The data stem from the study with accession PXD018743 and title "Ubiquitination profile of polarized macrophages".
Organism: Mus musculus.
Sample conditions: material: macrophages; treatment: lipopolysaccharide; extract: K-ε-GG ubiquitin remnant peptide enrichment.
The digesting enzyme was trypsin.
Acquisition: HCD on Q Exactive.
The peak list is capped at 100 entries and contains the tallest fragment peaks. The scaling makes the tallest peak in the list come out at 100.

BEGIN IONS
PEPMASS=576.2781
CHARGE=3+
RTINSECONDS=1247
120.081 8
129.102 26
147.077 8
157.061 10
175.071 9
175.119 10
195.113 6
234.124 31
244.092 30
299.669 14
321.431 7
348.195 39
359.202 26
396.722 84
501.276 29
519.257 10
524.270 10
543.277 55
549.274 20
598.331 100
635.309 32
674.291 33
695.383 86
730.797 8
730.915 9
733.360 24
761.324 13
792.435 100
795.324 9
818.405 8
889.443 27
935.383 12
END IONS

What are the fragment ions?
175.119 (y1+) | 501.276 (y4+) | 598.331 (y5+) | 299.669 (y5++) | 695.383 (y6+) | 348.195 (y6++) | 792.435 (y7+) | 396.722 (y7++) | 733.360 (y12++) | 175.071 (b2+) | 935.383 (b8+) | 157.061 (b2-H2O+) | 244.092 (b3-H2O+) | 147.077 (a2+) | 195.113 (internal PP) | 674.291 (internal PSK(+114.04)SC(+57.02))

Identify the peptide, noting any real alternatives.
SSSPSK(+114.04)SC(+57.02)PPPPQTR 99%